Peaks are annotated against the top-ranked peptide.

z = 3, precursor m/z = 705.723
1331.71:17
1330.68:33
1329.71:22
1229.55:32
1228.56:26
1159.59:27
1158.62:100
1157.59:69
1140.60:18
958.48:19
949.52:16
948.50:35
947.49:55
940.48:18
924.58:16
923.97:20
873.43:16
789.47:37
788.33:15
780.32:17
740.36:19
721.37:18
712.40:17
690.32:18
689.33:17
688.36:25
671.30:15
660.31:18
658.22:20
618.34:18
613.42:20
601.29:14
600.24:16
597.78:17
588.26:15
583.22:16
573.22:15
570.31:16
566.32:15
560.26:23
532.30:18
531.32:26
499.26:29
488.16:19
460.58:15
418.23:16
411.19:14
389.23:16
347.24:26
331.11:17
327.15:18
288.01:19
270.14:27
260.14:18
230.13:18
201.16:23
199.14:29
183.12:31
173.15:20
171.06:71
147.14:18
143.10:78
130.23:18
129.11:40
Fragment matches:
147.14,y1
260.14,y2
347.24,y3
418.23,y4
531.32,y5
660.31,y6
789.47,y7
947.49,y9
1157.59,y11
1228.56,y12
1329.71,y13
780.32,y15 2+
923.97,y18 2+
171.06,b2
270.14,b3
658.22,b7
958.48,b10
613.42,b13 2+
129.11,y1-H2O
570.31,y11-H2O 2+
940.48,b10-H2O
143.10,a2
873.43,y8-NH3 or y17 2+
1140.60,y11-NH3 or a12
948.50,y9 13C
Best hit: AVVTADTKTAPIGTEELASLK (prob. 99%)
Chemical formula: C92H159N23O33
Matched intensity: 47%
Cleavages seen: 16 of 20
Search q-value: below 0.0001
Stretches of unproven order: A1-V2, T4-D6, P11-I12

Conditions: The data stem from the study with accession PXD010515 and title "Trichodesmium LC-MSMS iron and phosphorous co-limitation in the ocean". Organism: Trichodesmium erythraeum IMS101. Digest: trypsin. Mass spectrometer: Orbitrap Fusion. Low-resolution MS/MS; allow 0.5 m/z on fragment masses.